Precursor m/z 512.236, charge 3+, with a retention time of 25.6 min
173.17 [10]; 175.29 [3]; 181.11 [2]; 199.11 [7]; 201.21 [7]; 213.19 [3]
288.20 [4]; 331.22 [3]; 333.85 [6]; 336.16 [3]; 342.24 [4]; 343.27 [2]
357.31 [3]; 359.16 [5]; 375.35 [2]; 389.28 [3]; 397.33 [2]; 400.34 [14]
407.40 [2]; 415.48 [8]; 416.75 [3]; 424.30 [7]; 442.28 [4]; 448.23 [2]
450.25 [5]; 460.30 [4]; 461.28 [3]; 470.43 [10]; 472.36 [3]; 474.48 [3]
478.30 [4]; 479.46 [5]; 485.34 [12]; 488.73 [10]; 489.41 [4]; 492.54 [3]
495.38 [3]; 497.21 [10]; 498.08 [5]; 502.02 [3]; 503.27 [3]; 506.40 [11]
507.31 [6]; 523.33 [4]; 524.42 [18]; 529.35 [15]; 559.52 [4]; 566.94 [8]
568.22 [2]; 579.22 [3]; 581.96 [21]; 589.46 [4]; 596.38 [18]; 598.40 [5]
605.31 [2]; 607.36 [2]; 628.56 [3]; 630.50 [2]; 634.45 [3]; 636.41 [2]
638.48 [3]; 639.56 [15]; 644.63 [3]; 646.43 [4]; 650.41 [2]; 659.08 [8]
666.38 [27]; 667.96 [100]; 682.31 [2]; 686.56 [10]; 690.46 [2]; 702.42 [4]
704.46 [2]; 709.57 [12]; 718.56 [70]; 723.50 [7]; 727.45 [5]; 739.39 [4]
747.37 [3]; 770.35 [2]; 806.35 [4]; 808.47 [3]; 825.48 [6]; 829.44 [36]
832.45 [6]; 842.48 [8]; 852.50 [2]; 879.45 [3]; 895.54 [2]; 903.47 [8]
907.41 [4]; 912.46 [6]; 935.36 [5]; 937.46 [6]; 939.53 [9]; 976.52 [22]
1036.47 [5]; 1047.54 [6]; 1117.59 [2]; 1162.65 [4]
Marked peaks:
* 400.34 = y4
* 529.35 = y5 +E
* 666.38 = y6 +H
* 829.44 = y7 +Y
* 415.48 = y7²⁺
* 976.52 = y8 +F
* 488.73 = y8²⁺
* 1047.54 = y9 +A
* 524.42 = y9²⁺
* 1162.65 = y10 +D
* 581.96 = y10²⁺
* 639.56 = y11²⁺ +D
* 667.96 = y12²⁺ +G
* 718.56 = y13²⁺ +T
* 201.21 = b2 +VT
* 709.57 = y13-H2O²⁺
* 173.17 = a2
* 506.40 = precursor-H2O³⁺
Top candidate: VTGDDAFYHEGPAR [99%]
Formula: C67H95N19O23; Theoretical neutral mass: 1533.6848 Da; Bond coverage: 10 of 13; Observed mass: 1533.686 Da; Order not fixed by the main ion series: G11-R14

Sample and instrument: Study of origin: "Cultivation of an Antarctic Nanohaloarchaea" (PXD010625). Conditions of this sample: run type: fraction series; organism: Candidatus Nanohaloarchaeum antarcticus with Halorubrum lacusprofundi (enrichment co-culture); material: cells (whole cell protein extract); extract: SDS-PAGE gel slice, in-gel trypsin digest; fraction: gel slice 95-175 kDa. Proteolytic enzyme: trypsin. Acquisition instrument: Orbitrap Fusion Lumos. The fragment scans are low resolution (about ±0.5 m/z).